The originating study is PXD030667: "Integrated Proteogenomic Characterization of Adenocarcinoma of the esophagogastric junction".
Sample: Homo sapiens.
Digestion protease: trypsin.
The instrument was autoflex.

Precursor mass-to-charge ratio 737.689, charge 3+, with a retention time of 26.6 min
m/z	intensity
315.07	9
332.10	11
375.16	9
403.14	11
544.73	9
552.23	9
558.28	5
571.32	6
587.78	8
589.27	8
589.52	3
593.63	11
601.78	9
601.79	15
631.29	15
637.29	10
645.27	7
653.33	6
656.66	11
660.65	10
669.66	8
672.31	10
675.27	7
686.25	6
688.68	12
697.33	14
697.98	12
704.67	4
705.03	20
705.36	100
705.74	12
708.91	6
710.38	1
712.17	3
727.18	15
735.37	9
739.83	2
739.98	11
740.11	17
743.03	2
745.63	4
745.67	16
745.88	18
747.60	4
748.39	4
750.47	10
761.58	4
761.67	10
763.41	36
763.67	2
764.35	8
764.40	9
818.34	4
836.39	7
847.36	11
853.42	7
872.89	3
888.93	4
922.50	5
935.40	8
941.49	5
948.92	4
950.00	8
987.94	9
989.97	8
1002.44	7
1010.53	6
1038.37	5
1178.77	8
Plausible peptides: {"S[Phospho]FENKPPAHIAASHLSEPAK": "60%", "something unlisted": "40%"}
Matched peaks:
| m/z | ion |
|---|---|
| 315.07 | b2 |
| 544.73 | b9^2+ |
| 672.31 | b12^2+ |
| 686.25 | b5 |
| 705.03 | precursor-98^3+ |
| 735.37 | b14-98^2+ |
| 763.41 | y15^2+ |
| 764.40 | y7-17 |
| 853.42 | b8-98 |
| 948.92 | b17^2+ |
| 1010.53 | y10 |